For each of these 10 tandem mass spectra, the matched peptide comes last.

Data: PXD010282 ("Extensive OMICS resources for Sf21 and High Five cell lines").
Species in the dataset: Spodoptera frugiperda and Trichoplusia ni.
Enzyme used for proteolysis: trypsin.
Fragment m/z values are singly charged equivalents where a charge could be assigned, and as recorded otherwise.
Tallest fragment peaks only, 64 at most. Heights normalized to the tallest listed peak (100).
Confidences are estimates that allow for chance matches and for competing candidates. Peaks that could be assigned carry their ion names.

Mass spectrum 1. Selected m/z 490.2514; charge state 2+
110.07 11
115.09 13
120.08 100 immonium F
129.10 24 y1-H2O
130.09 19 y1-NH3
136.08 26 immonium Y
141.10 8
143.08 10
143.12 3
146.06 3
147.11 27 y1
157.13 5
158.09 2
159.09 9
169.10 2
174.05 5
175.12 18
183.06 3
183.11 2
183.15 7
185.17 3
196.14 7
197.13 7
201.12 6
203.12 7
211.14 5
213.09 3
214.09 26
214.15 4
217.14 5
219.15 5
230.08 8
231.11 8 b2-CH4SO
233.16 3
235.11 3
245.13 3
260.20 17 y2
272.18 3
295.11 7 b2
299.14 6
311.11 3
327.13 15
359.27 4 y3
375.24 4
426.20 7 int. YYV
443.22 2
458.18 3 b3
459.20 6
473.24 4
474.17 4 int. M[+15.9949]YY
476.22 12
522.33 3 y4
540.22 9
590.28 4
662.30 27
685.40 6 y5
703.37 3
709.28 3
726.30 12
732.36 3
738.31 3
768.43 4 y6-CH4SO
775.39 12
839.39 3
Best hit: FM[+15.9949]YYVLK
Estimated probability: 99%
Modified residues: oxidation on M2; Formula: C49H70N8O11S; Backbone bonds with an ion: 5 of 6; Residues whose order the peaks leave open: F1-M2

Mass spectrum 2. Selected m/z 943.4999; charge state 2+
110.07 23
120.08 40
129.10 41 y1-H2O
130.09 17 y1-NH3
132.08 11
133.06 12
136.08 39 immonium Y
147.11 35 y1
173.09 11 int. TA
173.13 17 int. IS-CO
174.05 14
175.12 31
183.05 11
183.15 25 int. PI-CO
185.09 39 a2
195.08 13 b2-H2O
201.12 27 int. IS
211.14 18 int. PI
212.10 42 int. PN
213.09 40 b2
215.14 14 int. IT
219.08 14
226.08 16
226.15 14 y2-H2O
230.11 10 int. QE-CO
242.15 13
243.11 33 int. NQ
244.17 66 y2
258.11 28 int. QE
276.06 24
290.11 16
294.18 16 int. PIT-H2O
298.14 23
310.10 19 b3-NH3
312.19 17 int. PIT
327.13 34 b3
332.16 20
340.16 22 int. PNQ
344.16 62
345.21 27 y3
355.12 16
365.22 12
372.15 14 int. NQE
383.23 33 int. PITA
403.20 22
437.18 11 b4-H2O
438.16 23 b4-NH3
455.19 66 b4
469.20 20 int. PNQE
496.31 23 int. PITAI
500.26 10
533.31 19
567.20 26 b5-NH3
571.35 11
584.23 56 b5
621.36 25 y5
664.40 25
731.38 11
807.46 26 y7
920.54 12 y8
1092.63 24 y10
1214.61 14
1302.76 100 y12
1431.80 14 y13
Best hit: DPNQEPITAISVYLTPK
Estimated probability: 99%
Modified residues: none; Formula: C85H136N20O28; Backbone bonds with an ion: 11 of 16; Residues whose order the peaks leave open: D1-P2, P6-I7, T8-A9, S11-V12, Y13-L14

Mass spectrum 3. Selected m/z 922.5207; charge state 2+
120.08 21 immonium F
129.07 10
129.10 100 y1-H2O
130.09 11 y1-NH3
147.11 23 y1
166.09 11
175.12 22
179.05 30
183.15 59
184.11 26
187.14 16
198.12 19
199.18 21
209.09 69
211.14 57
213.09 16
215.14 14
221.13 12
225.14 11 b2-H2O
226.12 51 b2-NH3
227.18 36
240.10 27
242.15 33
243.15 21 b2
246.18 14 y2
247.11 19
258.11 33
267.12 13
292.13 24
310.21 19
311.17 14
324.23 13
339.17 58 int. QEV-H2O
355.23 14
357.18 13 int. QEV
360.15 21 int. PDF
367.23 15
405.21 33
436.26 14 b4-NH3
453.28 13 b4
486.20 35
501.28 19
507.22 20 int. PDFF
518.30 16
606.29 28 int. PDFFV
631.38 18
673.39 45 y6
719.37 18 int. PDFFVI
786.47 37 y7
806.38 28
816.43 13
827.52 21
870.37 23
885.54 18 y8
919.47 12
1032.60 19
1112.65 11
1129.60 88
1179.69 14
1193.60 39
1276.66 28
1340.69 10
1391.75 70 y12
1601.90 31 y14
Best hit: NKPLPDFFVIGLQEVK
Estimated probability: 99%
Modified residues: none; Formula: C88H138N20O23; Backbone bonds with an ion: 7 of 15; Residues whose order the peaks leave open: N1-K2, P3-L4, P5-F8, G11-E14

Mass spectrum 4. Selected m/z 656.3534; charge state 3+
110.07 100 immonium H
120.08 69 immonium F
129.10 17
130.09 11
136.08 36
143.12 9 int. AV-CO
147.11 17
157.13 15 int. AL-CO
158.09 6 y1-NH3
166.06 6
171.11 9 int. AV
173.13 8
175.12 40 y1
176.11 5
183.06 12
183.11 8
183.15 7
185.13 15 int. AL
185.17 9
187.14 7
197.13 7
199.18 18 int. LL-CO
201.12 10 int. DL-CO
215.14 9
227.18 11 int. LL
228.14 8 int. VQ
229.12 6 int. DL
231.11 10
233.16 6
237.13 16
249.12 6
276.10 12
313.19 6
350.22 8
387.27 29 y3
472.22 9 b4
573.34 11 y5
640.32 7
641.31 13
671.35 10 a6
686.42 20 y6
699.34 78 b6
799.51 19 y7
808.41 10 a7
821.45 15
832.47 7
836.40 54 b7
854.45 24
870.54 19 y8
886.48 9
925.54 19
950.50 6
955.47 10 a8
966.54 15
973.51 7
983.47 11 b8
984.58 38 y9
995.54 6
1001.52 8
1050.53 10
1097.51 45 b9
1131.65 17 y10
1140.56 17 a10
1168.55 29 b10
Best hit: RDEAVQHFNALLADLVR
Estimated probability: 99%
Modified residues: none; Formula: C86H139N27O26; Backbone bonds with an ion: 10 of 16; Residues whose order the peaks leave open: R1-A4, V5-Q6, A13-D14, L15-V16

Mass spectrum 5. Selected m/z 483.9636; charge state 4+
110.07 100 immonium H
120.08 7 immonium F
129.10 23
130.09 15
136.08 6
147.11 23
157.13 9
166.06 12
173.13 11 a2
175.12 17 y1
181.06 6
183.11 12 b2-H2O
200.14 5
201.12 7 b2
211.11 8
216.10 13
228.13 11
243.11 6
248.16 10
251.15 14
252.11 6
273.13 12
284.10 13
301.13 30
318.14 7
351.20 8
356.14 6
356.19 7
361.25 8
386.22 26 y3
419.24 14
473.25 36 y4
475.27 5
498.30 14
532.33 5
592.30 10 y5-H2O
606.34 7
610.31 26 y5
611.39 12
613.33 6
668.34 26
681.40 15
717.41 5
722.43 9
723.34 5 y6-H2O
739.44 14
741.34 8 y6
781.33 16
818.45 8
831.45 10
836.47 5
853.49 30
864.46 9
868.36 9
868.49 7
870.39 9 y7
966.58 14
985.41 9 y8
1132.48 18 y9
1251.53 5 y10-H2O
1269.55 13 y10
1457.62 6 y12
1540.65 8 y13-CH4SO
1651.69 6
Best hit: LSQM[+15.9949]STHFDEMHSPNR
Estimated probability: 99%
Modified residues: oxidation on M4; Formula: C79H121N25O28S2; Backbone bonds with an ion: 11 of 15; Residues whose order the peaks leave open: L1-S2, Q3-M4, S5-T6, P14-N15

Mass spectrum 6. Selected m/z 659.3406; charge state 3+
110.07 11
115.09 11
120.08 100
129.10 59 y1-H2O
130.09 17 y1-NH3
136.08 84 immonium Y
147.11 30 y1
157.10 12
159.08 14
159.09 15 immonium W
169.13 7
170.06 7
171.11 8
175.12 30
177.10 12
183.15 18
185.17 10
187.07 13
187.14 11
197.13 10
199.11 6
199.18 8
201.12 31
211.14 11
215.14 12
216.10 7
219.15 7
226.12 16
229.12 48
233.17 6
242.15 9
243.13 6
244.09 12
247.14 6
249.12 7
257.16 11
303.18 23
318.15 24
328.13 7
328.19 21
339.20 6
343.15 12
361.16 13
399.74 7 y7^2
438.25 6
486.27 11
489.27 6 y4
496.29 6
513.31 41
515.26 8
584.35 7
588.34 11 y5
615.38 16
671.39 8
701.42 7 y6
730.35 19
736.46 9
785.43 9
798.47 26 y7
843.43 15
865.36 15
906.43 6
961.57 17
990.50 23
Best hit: WEEDQLYLTPIVDQVK
Estimated probability: 90%
Modified residues: none; Formula: C91H138N20O29; Backbone bonds with an ion: 5 of 15; Residues whose order the peaks leave open: W1-T9, D13-V15

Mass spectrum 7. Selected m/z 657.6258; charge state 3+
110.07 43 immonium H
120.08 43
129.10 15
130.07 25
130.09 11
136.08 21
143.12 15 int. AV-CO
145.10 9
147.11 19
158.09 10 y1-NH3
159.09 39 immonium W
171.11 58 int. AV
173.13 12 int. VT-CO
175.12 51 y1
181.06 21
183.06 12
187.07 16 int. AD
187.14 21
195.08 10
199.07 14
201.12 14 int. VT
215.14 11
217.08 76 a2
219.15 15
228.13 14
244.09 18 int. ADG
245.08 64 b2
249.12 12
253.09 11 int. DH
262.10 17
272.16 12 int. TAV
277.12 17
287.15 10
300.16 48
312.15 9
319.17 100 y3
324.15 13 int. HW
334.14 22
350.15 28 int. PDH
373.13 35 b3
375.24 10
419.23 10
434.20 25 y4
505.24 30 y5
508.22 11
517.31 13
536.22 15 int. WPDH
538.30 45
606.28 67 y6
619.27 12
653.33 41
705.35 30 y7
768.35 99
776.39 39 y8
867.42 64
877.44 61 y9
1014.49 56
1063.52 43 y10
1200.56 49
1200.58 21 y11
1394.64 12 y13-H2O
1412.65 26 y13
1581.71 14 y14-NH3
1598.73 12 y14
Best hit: DEQWPDHWTAVTADGSR
Estimated probability: 99%
Modified residues: none; Formula: C85H119N25O30; Backbone bonds with an ion: 13 of 16; Residues whose order the peaks leave open: D1-E2, P5-D6, G15-S16

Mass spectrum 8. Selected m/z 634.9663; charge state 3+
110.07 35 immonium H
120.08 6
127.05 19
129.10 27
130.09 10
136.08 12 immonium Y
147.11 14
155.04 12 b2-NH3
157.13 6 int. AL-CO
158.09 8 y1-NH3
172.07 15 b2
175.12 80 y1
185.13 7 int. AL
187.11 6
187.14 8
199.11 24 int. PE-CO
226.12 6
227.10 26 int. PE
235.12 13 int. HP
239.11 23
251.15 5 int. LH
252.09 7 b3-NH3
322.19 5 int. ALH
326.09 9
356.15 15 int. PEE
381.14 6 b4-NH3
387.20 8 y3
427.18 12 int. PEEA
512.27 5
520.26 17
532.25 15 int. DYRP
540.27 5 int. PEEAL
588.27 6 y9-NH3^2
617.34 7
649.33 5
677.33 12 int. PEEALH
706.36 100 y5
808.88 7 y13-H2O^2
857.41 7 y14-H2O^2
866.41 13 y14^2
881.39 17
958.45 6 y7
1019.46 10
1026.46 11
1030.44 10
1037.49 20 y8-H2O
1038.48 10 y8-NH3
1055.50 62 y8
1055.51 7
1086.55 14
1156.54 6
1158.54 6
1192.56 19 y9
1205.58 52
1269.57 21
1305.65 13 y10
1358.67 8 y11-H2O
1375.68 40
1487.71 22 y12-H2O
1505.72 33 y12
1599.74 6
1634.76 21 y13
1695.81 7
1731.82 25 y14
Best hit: GNPEEALHPHDYRPDR
Estimated probability: 99%
Modified residues: none; Formula: C81H119N27O27; Backbone bonds with an ion: 10 of 15; Residues whose order the peaks leave open: G1-N2, E5-A6, H10-D11, Y12-R13, P14-D15

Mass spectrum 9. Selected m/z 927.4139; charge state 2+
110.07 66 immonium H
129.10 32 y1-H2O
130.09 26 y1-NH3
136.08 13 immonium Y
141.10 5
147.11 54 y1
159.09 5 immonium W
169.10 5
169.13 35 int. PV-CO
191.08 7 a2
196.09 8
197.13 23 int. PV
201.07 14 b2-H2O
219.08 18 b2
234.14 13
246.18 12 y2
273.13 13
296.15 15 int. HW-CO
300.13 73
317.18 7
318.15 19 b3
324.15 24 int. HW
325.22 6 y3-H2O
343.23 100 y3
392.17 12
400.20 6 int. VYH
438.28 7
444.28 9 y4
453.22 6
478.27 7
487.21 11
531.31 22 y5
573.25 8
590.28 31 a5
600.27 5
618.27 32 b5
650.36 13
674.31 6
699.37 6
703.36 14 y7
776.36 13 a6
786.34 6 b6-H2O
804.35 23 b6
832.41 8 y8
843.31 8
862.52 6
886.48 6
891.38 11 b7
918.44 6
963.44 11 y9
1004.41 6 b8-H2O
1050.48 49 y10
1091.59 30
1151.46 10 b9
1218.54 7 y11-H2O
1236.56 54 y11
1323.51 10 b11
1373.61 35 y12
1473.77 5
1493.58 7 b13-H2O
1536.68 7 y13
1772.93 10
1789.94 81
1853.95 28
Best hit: MSVYHWSMEGDSTPVK
Estimated probability: 99%
Modified residues: none; Formula: C81H120N20O26S2; Backbone bonds with an ion: 13 of 15; Residues whose order the peaks leave open: M1-S2, G10-D11

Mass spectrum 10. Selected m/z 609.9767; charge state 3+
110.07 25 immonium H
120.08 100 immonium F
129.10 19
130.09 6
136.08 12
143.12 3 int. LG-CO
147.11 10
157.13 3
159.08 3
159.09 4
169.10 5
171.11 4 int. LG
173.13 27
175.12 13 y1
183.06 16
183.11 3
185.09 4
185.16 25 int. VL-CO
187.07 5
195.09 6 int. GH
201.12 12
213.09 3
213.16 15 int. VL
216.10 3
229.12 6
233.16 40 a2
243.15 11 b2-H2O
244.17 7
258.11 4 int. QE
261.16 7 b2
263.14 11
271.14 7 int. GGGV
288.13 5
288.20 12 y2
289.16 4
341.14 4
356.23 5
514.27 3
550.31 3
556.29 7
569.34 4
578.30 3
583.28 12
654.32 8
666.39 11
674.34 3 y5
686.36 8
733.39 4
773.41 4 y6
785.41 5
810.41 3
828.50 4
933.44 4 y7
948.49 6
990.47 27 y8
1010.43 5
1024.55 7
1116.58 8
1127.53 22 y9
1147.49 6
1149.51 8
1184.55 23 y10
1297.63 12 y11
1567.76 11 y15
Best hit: FLGGGVLGHGC[+57.0215]VQEEIR
Estimated probability: 99%
Modified residues: carbamidomethylation on C11; Formula: C79H126N24O24S; Backbone bonds with an ion: 10 of 16; Residues whose order the peaks leave open: F1-L2, G3-V6, Q13-E15